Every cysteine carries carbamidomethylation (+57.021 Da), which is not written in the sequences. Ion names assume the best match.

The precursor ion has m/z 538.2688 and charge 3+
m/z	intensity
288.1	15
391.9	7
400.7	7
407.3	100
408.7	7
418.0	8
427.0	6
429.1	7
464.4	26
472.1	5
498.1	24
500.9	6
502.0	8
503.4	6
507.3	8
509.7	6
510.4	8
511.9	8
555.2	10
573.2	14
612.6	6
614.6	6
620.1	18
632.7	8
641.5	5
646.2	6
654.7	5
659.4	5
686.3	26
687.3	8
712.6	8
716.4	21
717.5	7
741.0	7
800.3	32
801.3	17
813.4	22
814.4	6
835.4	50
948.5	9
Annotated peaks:
288.1  y2 +IR
716.4  y6
813.4  y7 +P
407.3  y7++
464.4  y8++ +N
472.1  b4
573.2  b5 +T
686.3  b6 +L
800.3  b7 +N
400.7  b7++
498.1  b9++ +PP
555.2  b5-H2O or b10++
687.3  b6 isotope
717.5  y6 isotope
801.3  b7 isotope
814.4  y7 isotope
Peptide call: RDEATLNPPDTDIR
Est. probability: 0.99
PTMs: none | Calculated monoisotopic mass: 1611.7853 Da | Error: -0.4 ppm | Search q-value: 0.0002 | Order taken from the database: R1-A4, D10-D12, I13-R14

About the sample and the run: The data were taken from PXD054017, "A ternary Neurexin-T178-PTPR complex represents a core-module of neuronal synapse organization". The study covers Mus musculus and Rattus norvegicus. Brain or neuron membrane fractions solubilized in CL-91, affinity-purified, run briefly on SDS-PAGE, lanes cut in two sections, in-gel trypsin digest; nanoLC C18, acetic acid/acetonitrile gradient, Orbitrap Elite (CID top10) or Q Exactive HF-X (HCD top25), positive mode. Sample details: material: brain membrane fraction; treatment: affinity purification with anti-GBRG2; method: Orbitrap Elite, CID top10. Proteins were subjected to digestion with trypsin. Fragments were measured at unit resolution, so match them within 0.5 m/z.